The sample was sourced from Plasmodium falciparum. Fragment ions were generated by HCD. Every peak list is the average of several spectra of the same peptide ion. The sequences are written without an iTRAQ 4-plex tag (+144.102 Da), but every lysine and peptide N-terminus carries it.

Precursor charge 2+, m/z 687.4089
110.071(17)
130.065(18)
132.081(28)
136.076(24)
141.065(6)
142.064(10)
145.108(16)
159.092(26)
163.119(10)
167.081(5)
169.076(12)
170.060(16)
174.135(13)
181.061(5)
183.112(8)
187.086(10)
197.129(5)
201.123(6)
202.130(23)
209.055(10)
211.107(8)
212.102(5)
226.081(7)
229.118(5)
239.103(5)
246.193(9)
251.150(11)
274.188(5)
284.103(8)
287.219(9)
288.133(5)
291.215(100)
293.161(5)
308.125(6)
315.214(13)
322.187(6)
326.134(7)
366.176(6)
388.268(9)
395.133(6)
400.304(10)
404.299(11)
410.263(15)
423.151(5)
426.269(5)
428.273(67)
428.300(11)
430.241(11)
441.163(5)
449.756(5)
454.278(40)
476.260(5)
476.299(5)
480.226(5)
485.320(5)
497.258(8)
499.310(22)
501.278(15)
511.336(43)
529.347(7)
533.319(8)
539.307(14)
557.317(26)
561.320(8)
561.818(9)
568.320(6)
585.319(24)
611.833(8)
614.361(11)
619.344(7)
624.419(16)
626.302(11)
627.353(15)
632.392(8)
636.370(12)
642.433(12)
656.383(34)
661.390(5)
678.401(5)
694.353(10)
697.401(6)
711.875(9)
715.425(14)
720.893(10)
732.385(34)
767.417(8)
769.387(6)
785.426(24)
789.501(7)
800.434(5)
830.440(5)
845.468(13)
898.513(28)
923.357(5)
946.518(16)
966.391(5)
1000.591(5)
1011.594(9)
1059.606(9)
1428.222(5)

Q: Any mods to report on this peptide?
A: No reportable modification.

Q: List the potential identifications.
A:
  GILTLFMYK | 99%

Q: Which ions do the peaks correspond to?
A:
ion	m/z
imm. Y	136.08
whole tag	145.11
a1	174.14
b1	202.13
y1-NH3	274.19
a2	287.22
y1	291.22
b2	315.21
a3	400.30
b3	428.30
y2	454.28
b4-H2O	511.34
b4	529.35
y3	585.32
b5-H2O	624.42
b5	642.43
precursor-H2O^2	678.40
y4	732.39
b6	789.50
y5	845.47
y6	946.52
y7	1059.61

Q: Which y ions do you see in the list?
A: y1, y2, y3, y4, y5, y6 and y7.